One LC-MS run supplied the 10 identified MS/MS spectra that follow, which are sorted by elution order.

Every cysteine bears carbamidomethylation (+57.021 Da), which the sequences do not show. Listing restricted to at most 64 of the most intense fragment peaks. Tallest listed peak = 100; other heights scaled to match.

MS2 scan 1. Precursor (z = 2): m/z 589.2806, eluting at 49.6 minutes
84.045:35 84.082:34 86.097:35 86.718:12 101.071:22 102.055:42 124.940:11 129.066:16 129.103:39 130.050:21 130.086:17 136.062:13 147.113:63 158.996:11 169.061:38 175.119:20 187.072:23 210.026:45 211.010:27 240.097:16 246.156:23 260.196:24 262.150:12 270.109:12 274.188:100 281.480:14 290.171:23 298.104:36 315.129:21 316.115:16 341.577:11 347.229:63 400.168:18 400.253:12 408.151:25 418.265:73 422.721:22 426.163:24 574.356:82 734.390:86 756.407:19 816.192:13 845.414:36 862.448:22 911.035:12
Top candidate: EGEQCGVASLK
Assignment confidence: very strong, 99%
Formula: C47H80N14O19S
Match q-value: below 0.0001
Organism: Staphylococcus aureus
Precursor neutral mass: 1176.547 Da
Ion assignments: 734.390 y7 | 574.356 y6 | 418.265 y4 | 147.113 y1 | 347.229 y3 | 102.055 a1 | 129.103 y1-H2O | 169.061 b2-H2O | 298.104 b3-H2O | 845.414 y8-NH3 | 84.045 imm. E-H2O | 86.097 imm. L/I | 84.082 imm. K-NH3 | 260.196 y2 | 426.163 b4-H2O | 187.072 b2 | 422.721 y8-H2O++ | 862.448 y8 | 101.071 imm. Q | 315.129 int. GEQ | 130.086 y1-NH3 | 316.115 b3 | 400.253 y4-H2O

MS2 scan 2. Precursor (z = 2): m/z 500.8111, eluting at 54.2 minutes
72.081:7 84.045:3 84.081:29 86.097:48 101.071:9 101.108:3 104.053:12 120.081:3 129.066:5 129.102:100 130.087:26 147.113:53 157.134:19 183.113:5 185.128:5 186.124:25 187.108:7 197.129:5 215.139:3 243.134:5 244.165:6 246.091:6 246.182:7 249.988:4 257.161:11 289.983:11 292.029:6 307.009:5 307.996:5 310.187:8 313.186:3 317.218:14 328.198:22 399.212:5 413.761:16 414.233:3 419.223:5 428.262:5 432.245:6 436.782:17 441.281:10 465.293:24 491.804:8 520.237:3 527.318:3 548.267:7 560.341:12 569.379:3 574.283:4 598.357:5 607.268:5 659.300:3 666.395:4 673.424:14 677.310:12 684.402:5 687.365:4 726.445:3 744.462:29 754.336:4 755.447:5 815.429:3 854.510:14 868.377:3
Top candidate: AGKALKDAVK
Assignment confidence: very strong, 99%
Formula: C44H81N13O13
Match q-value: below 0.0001
Organism: Staphylococcus aureus
Precursor neutral mass: 999.608 Da
Ion assignments: 129.102 y1-H2O | 147.113 y1 | 86.097 imm. L/I | 744.462 y7 | 84.081 imm. K-NH3 | 130.087 y1-NH3 | 186.124 int. GK | 465.293 y9++ | 328.198 b4 | 436.782 y8++ | 673.424 y6 | 317.218 y3 | 854.510 b9 | 560.341 y5 | 257.161 b3 | 441.281 b5 | 101.071 a2 | 310.187 b4-H2O | 491.804 precursor-H2O++ | 72.081 imm. V | 246.182 y2 | 432.245 y4 | 684.402 b7 | 129.066 b2 | 755.447 b8 | 666.395 b7-H2O | 726.445 y7-H2O | 414.233 y4-H2O | 569.379 b6 | 101.108 imm. K
Probably co-isolated: AIQIDTNPK (2+, m/z 500.28): 185.128 b2 | 244.165 y2 | 313.186 b3 | 574.283 y5 | 687.365 y6 | 815.429 y7

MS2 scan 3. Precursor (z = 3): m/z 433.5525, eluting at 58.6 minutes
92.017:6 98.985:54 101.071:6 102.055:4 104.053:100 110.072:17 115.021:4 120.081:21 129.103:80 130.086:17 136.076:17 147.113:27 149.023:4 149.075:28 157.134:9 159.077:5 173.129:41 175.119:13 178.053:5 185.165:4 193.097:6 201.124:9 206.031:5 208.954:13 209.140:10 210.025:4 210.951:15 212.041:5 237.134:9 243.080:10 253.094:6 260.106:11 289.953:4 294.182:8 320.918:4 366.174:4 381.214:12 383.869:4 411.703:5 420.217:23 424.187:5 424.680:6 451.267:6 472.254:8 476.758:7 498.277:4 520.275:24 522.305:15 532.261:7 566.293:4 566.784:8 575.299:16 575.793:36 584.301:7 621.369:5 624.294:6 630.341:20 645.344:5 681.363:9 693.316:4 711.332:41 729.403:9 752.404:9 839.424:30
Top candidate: MQSIKSNESFK
Assignment confidence: very strong, 99%
Formula: C55H91N15O19S
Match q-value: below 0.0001
Organism: Staphylococcus aureus
Precursor neutral mass: 1297.636 Da
Ion assignments: 104.053 imm. M | 129.103 y1-H2O | 173.129 int. SI-CO | 711.332 y6 | 575.793 y10-NH3++ | 839.424 y7 | 147.113 y1 | 520.275 y9++ | 420.217 y7++ | 120.081 imm. F | 130.086 y1-NH3 | 575.299 y10-H2O++ | 381.214 y3 | 260.106 b2 | 243.080 b2-NH3 | 201.124 int. SI | 294.182 y2 | 584.301 y10++ | 476.758 y8++ | 101.071 imm. Q | 624.294 y5 | 411.703 y7-NH3++ | 102.055 imm. E | 693.316 y6-H2O

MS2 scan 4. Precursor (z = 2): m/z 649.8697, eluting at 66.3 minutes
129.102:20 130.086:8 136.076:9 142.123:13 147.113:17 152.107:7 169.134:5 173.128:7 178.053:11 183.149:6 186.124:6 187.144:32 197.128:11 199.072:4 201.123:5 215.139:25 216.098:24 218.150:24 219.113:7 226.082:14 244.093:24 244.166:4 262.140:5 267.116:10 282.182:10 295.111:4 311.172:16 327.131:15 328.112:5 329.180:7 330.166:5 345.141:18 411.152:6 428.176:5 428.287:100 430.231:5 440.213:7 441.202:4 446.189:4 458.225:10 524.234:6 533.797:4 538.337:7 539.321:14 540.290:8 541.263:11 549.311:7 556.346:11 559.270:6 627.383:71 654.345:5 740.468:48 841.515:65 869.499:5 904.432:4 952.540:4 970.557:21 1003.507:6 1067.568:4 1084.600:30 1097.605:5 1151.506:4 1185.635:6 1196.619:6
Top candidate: LTNETIAQPIAK
Assignment confidence: very strong, 99%
Formula: C57H99N15O19
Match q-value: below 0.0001
Organism: Staphylococcus aureus
Precursor neutral mass: 1297.725 Da
Ion assignments: 428.287 y4 | 627.383 y6 | 841.515 y8 | 740.468 y7 | 187.144 a2 | 1084.600 y10 | 215.139 b2 | 216.098 int. TN | 244.093 int. NE | 218.150 y2 | 970.557 y9 | 129.102 y1-H2O | 345.141 int. TNE | 147.113 y1 | 311.172 b3-H2O | 327.131 int. TNE-H2O | 226.082 int. NE-H2O | 539.321 y5-NH3 | 556.346 y5 | 541.263 b5-H2O | 197.128 b2-H2O | 458.225 b4 | 282.182 int. PIA | 130.086 y1-NH3 | 440.213 b4-H2O | 329.180 b3 | 559.270 b5 | 430.231 a4 | 201.123 y2-NH3 | 654.345 b6-H2O | 533.797 y10-H2O++ | 446.189 int. TNET | 1067.568 y10-NH3 | 952.540 y9-H2O | 441.202 b4-NH3

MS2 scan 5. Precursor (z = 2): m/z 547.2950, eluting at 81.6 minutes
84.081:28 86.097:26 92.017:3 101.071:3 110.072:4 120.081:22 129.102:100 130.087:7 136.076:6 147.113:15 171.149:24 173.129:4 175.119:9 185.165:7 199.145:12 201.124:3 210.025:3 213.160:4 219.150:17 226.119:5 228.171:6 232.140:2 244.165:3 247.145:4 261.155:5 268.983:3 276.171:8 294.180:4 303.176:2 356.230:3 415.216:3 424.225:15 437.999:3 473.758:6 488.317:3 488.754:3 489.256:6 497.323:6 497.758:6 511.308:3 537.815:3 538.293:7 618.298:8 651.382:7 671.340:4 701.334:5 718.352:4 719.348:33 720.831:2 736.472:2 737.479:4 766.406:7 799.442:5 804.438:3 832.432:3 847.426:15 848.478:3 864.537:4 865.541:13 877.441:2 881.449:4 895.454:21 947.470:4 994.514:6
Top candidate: VFKTEWAGR
Assignment confidence: very strong, 99%
Formula: C51H76N14O13
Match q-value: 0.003
Organism: Staphylococcus aureus
Precursor neutral mass: 1092.575 Da
Ion assignments: 719.348 y6 | 84.081 imm. K-NH3 | 120.081 imm. F | 219.150 a2 | 424.225 y7++ | 175.119 y1 | 618.298 y5 | 489.256 y4 | 497.758 y8++ | 994.514 y8 | 701.334 y6-H2O | 247.145 b2 | 488.754 y8-H2O++ | 415.216 y7-H2O++ | 232.140 y2 | 303.176 y3

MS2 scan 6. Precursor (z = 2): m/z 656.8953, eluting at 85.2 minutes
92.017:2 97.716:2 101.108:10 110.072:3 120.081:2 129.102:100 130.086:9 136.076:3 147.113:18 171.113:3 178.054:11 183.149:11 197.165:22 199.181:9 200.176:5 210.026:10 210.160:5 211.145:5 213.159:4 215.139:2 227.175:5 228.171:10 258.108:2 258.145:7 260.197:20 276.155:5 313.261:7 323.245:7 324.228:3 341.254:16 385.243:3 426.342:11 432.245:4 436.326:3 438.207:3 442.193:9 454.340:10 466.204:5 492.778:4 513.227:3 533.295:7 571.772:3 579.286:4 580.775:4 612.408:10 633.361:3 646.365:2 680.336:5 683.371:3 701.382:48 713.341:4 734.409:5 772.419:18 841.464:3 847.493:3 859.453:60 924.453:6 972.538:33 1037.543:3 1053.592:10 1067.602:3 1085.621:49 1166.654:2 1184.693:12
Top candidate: KVLISAPATGDLK
Assignment confidence: very strong, 99%
Formula: C59H105N15O18
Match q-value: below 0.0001
Precursor neutral mass: 1311.776 Da
Ion assignments: 129.102 y1-H2O | 859.453 y9 | 1085.621 y11 | 701.382 y7 | 972.538 y10 | 260.197 y2 | 772.419 y8 | 147.113 y1 | 341.254 b3 | 1184.693 y12 | 426.342 a4 | 101.108 a1 | 1053.592 b11 | 454.340 b4 | 612.408 b6 | 228.171 b2 | 442.193 int. PATGD | 130.086 y1-NH3 | 199.181 int. LI-CO | 323.245 b3-H2O | 533.295 y5 | 313.261 a3 | 210.160 b2-H2O | 211.145 b2-NH3 | 227.175 int. LI | 200.176 a2 | 432.245 y4 | 213.159 int. VL | 683.371 y7-H2O | 324.228 b3-NH3 | 385.243 int. LISA | 436.326 b4-H2O | 1067.602 y11-H2O

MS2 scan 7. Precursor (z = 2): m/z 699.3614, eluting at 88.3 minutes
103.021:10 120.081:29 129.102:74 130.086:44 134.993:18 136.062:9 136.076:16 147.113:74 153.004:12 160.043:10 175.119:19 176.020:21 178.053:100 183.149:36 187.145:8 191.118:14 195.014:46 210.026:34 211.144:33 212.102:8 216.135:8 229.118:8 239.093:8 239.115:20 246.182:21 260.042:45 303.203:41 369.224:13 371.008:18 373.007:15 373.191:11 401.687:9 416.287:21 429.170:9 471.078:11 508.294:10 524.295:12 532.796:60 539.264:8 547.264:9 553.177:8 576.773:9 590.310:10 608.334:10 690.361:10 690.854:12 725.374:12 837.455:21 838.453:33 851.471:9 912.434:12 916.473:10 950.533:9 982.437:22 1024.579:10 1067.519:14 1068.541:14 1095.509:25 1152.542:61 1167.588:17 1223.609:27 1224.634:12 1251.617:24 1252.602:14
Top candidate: AFDGRGNYTLGVK
Assignment confidence: very strong, 99%
Formula: C62H96N18O19
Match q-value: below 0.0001
Organism: Staphylococcus aureus
Precursor neutral mass: 1396.708 Da
Ion assignments: 147.113 y1 | 129.102 y1-H2O | 1152.542 b11 | 532.796 y10++ | 130.086 y1-NH3 | 303.203 y3 | 120.081 imm. F | 1223.609 a12 | 1251.617 b12 | 982.437 b9 | 246.182 y2 | 416.287 y4 | 136.076 imm. Y | 191.118 a2 | 690.854 precursor-NH3++ | 590.310 y11++ | 690.361 precursor-H2O++ | 576.773 b11++ | 547.264 b5 | 539.264 b10-H2O++

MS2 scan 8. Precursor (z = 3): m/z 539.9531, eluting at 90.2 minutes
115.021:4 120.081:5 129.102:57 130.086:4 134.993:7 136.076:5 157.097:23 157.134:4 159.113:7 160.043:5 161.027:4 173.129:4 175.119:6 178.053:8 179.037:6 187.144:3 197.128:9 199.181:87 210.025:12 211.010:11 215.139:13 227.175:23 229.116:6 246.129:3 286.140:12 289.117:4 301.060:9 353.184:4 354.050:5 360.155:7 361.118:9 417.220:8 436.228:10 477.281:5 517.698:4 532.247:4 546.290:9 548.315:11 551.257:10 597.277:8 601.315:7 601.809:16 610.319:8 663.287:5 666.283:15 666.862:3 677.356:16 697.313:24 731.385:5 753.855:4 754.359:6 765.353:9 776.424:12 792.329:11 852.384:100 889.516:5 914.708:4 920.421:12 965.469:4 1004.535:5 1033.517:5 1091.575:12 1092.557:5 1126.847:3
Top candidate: GVEIQSDLVEASKSR
Assignment confidence: very strong, 99%
Formula: C67H116N20O26
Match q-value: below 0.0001
Organism: Staphylococcus aureus
Precursor neutral mass: 1616.837 Da
Ion assignments: 129.102 a2 | 157.097 b2 | 601.809 y11-NH3++ | 677.356 y6 | 776.424 y7 | 1091.575 y10 | 286.140 b3 | 548.315 y5 | 546.290 y10++ | 610.319 y11++ | 601.315 y11-H2O++ | 175.119 y1 | 889.516 y8 | 731.385 y13++ | 1004.535 y9 | 477.281 y4 | 666.862 y12++
Probably co-isolated: LISVDDNFR (2+, m/z 539.78): 227.175 b2 | 436.228 y3 | 551.257 y4 | 666.283 y5 | 765.353 y6 | 852.384 y7 | 965.469 y8

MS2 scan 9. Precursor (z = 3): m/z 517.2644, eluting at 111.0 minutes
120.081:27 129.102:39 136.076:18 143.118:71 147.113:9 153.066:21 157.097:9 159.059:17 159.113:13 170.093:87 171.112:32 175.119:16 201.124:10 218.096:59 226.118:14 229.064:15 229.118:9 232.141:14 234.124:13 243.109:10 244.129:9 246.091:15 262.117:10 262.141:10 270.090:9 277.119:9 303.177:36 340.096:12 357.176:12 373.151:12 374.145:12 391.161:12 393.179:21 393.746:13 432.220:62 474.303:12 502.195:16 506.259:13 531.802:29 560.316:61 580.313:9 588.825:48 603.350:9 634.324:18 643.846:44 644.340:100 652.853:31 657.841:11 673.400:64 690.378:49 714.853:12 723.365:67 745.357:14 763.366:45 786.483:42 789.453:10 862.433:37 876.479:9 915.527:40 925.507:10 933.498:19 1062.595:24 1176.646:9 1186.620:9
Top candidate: NMQNFELLKEAGR
Assignment confidence: very strong, 99%
Formula: C66H108N20O21S
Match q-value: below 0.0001
Precursor neutral mass: 1548.771 Da
Ion assignments: 644.340 y11-NH3++ | 673.400 y6 | 432.220 y4 | 560.316 y5 | 218.096 a2 | 588.825 y10++ | 643.846 y11-H2O++ | 786.483 y7 | 915.527 y8 | 303.177 y3 | 652.853 y11++ | 531.802 y9++ | 120.081 imm. F | 1062.595 y9 | 175.119 y1 | 246.091 b2 | 229.064 b2-NH3 | 232.141 y2 | 393.746 y7++ | 234.124 int. NF-CO | 374.145 b3 | 373.151 int. NFE-H2O | 391.161 int. NFE | 243.109 int. QN | 262.117 int. NF | 1176.646 y10 | 580.313 y10-NH3++ | 277.119 int. FE

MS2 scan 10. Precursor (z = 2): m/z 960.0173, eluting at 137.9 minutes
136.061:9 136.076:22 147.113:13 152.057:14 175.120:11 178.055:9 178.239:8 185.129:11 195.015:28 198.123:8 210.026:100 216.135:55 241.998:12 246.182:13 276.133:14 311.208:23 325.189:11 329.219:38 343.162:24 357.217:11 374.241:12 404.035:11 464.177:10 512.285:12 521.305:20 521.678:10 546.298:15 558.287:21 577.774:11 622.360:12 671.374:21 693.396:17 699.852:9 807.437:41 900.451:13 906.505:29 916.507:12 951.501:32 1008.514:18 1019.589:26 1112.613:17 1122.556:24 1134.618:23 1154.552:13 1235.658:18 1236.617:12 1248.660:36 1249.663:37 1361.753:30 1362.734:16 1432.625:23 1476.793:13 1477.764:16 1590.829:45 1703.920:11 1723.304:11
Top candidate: SKINDINDLVNATFQVK
Assignment confidence: very strong, 99%
Formula: C84H139N23O28
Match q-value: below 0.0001
Organism: Staphylococcus aureus
Precursor neutral mass: 1918.020 Da
Ion assignments: 216.135 b2 | 1590.829 y14 | 807.437 y7 | 329.219 b3 | 1249.663 y11 isotope | 1248.660 y11 | 951.501 precursor-NH3++ | 1361.753 y12 | 906.505 y8 | 1019.589 y9 | 343.162 int. IND | 311.208 b3-H2O | 1134.618 y10 | 671.374 b6 | 558.287 b5 | 521.305 y4 | 693.396 y6 | 1112.613 b10 | 276.133 int. FQ | 246.182 y2 | 1476.793 y13 | 900.451 b8 | 147.113 y1 | 374.241 y3 | 622.360 y5 | 916.507 y16++ | 357.217 y3-NH3 | 1703.920 y15 | 198.123 b2-H2O
Probably co-isolated: LGTAPEEAEANAYDIVLNGYELGGGSIR (3+, m/z 960.48): 175.120 y1 | 546.298 y6 | 1008.514 y10 | 1122.556 y11 | 1432.625 b14

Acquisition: The sample derives from Staphylococcus aureus. The study examines how the atypical small RNA RsaC of Staphylococcus aureus controls the oxidative stress response, manganese import and nutritional immunity. Label-free proteomics compared cytoplasmic proteins of tested strains grown for 6 h in BHI or in manganese-depleted (chelex-treated) BHI with or without added MnCl2. Cytoplasmic protein extracts from cells grown 6 h, trypsin digestion, label-free spectral count nanoLC-MS/MS (TripleTOF 5600 or Q Exactive), in triplicate. Conditions of this sample: material: cytoplasmic proteins; method: label-free nanoLC-MS/MS. Enzyme used for proteolysis: trypsin.